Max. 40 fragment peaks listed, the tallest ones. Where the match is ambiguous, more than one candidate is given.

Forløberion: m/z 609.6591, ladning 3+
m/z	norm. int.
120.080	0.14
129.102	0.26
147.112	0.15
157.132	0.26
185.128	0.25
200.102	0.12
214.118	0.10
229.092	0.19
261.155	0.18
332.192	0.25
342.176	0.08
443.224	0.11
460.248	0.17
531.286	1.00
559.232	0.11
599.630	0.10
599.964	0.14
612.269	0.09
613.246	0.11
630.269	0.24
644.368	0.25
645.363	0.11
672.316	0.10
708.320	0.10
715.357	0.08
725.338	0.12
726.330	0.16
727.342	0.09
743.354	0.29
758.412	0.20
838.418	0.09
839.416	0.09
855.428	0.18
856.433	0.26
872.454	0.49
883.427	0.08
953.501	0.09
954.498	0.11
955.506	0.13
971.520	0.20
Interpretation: LASNDELLVNNIAQANK
Probability: 99%
PTMs: none
Chemical formula: C77H131N23O28
Matched intensity: 84%
Bond coverage: 12 of 16
Protein match: Guanyl-specific ribonuclease pgl-3 (pgl-3, G5EBV6)
Species: Caenorhabditis elegans
Observed mass: 1825.955 Da
Identified fragments:
mz,ion
129.10,y1-H2O
147.11,y1
157.13,a2
185.13,b2
200.10,int AQ
214.12,int VN
229.09,int NN
261.16,y2
332.19,y3
342.18,int NNI
443.22,y4-NH3
460.25,y4
531.29,y5
613.25,b6-NH3
630.27,b6
644.37,y6
715.36,a7
725.34,b7-H2O
726.33,b7-NH3
743.35,b7
758.41,y7
838.42,b8-H2O
839.42,b8-NH3
855.43,y8-NH3
856.43,b8
872.45,y8
954.50,y9-NH3
955.51,b9
971.52,y9

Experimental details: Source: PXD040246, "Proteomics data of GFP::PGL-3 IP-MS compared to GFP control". The sample was prepared from Caenorhabditis elegans. Recorded for this sample: material: embryos; treatment: heat stress (26 °C); extract: GFP-Trap immunoprecipitation. Proteins were cut into peptides with trypsin. The fragmentation method was HCD, and the measurements were made on Orbitrap Exploris 480.